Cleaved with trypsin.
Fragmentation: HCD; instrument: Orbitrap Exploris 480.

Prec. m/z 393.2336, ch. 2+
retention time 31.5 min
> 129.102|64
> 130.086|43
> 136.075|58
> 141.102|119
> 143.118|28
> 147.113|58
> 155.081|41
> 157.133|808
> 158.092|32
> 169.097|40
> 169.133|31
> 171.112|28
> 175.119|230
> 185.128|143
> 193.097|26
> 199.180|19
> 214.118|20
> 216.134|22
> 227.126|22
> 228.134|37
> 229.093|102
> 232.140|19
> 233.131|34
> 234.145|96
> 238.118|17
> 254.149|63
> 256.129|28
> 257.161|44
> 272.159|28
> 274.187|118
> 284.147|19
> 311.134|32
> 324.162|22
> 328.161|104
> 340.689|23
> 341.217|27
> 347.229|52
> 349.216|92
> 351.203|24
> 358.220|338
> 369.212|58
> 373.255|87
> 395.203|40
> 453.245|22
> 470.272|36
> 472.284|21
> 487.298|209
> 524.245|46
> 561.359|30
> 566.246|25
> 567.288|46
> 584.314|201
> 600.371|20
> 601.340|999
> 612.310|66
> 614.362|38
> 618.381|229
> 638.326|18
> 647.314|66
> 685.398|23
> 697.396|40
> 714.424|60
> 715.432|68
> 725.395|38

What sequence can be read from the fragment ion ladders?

With m/z 393.2336 and charge 2+, the precursor has a neutral mass of 784.453 Da.

y series | from C-terminus | start H2O + H+ (19.018):
y1 175.119: +156.101 = R
y2 274.187: +99.068 = V
y3 373.255: +99.068 = V
y4 487.298: +114.043 = N
y5 601.340: +114.042 = N
y6 714.424: +113.084 = L/I
The last y ion falls 71.04 short of MH+, which corresponds to A

matched_peptide = ALNNVVR; calculated_mass = 784.456 Da. These steps cannot tell L from I.

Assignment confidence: secure
Ion assignments: 157.133 a2, 158.092 y1-NH3, 175.119 y1, 185.128 b2, 214.118 internal NV, 228.134 internal LN, 229.093 internal NN, 257.161 y2-NH3, 274.187 y2, 328.161 internal NNV, 373.255 y3, 395.203 b4-H2O, 470.272 y4-NH3, 487.298 y4, 584.314 y5-NH3, 601.340 y5, 697.396 y6-NH3, 714.424 y6